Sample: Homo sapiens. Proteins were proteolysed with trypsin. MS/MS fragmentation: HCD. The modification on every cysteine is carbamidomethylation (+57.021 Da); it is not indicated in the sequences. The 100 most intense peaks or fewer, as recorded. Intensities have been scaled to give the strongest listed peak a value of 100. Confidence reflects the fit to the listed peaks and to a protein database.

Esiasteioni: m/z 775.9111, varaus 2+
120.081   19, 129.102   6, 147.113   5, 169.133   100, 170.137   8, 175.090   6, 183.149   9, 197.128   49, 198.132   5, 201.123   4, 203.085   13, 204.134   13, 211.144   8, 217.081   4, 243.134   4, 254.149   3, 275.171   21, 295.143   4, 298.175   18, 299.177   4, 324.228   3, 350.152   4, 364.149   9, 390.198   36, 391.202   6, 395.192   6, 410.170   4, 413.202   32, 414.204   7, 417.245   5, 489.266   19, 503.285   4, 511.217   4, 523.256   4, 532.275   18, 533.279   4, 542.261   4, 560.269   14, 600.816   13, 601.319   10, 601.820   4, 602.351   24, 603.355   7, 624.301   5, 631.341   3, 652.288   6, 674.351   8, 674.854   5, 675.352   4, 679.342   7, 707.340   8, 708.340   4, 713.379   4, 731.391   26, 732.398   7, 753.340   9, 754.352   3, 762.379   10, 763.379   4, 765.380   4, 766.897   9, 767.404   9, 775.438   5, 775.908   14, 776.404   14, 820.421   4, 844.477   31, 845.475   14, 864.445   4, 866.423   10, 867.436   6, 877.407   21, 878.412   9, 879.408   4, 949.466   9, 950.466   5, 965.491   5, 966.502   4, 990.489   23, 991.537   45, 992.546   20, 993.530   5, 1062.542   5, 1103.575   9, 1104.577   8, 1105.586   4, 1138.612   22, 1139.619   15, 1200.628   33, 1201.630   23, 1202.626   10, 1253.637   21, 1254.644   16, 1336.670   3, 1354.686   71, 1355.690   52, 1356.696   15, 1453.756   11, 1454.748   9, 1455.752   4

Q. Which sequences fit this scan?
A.
#1 PVTDFFLQ(deam)LVDAGK, 99%

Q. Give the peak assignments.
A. 147.11: y1, 204.13: y2, 275.17: y3, 390.20: y4, 489.27: y5, 602.35: y6, 731.39: y7, 844.48: y8, 991.54: y9, 1138.61: y10, 1253.64: y11, 1354.69: y12, 1453.76: y13, 197.13: b2, 298.18: b3, 413.20: b4, 560.27: b5, 707.34: b6, 820.42: b7, 949.47: b8, 1062.54: b9, 129.10: y1-H2O, 713.38: y7-H2O, 1336.67: y12-H2O, 395.19: b4-H2O, 542.26: b5-H2O, 169.13: a2, 532.28: a5, 679.34: a6, 766.90: prec-H2O++, 775.91: prec++, 201.12: int VT, 217.08: int TD, 243.13: int LQ(deam), 295.14: int FF, 364.15: int TDF, 410.17: int DFF, 503.29: int FLQ(deam)L, 511.22: int TDFF, 523.26: int DFFL, 120.08: F immonium, 170.14: a2 13C, 198.13: b2 13C, 299.18: b3 13C, 391.20: y4 13C, 414.20: b4 13C, 533.28: a5 13C, 603.36: y6 13C, 708.34: b6 13C, 732.40: y7 13C, 767.40: prec-H2O++ 13C, 776.40: prec++ 13C, 845.48: y8 13C, 950.47: b8 13C, 992.55: y9 13C, 1139.62: y10 13C, 1254.64: y11 13C, 1355.69: y12 13C, 1356.70: y12 13C2, 1454.75: y13 13C, 1455.75: y13 13C2

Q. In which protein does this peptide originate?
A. Leucine-rich PPR motif-containing protein, mitochondrial (LRPPRC, P42704), residues 1253 to 1266.

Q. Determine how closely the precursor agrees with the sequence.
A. Error +3.1 ppm vs. calculated m/z 775.9087.

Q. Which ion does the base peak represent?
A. m/z 169.133 = a2; the first 2 residues (PV), charge 1+, minus CO.